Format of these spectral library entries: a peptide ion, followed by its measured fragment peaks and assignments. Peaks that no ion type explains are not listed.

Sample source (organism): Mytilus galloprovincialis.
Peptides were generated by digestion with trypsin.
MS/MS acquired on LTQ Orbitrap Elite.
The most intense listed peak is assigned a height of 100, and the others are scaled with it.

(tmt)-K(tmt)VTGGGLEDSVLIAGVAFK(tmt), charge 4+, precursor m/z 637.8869
- 228.1342 | 6 = internal-GGL
- 230.1700 | 39 = whole tag
- 376.2755 | 37 = y1
- 523.3428 | 45 = y2
- 594.3802 | 53 = y3
- 693.3944 | 6 = b10-NH3^2
- 693.4468 | 10 = y4
- 750.4723 | 29 = y5
- 751.4313 | 11 = b11^2
- 821.5097 | 15 = y6
- 844.5630 | 8 = b4
- 958.6062 | 16 = b6
- 1071.6877 | 20 = b7
- 1200.7356 | 24 = b8
- 1315.7620 | 100 = b9
- 1384.7780 | 46 = b10-H2O
- 1402.7812 | 96 = b10
Est. probability: 0.99

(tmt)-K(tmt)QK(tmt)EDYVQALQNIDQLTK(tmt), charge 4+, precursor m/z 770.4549
- 101.0707 | 17 = immonium Q
- 136.0759 | 12 = immonium Y
- 230.1701 | 100 = whole tag
- 376.2757 | 56 = y1
- 477.3228 | 75 = y2
- 590.4073 | 34 = y3
- 658.9116 | 23 = b5^2
- 701.4409 | 18 = y4-NH3
- 718.4663 | 26 = y4
- 740.4438 | 13 = b6^2
- 815.4810 | 11 = y5-H2O
- 833.4927 | 51 = y5
- 1578.9478 | 47 = b7
- 1679.0123 | 19 = a8
- 1707.0035 | 96 = b8
- 1778.0409 | 83 = b9
Est. probability: 0.99

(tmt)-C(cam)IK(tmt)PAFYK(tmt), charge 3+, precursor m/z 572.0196
- 230.1720 | 100 = whole tag
- 362.2084 | 21 = a1
- 376.2787 | 22 = y1
- 390.2037 | 39 = b1
- 475.2931 | 10 = a2
- 503.2883 | 17 = b2
- 539.3425 | 18 = y2
- 686.4122 | 14 = y3
- 757.4498 | 11 = y4
- 854.5031 | 68 = y5
- 860.5483 | 19 = b3
- 1000.6406 | 7 = a5
- 1028.6404 | 8 = b5
- 1175.6995 | 5 = b6
Est. probability: 0.99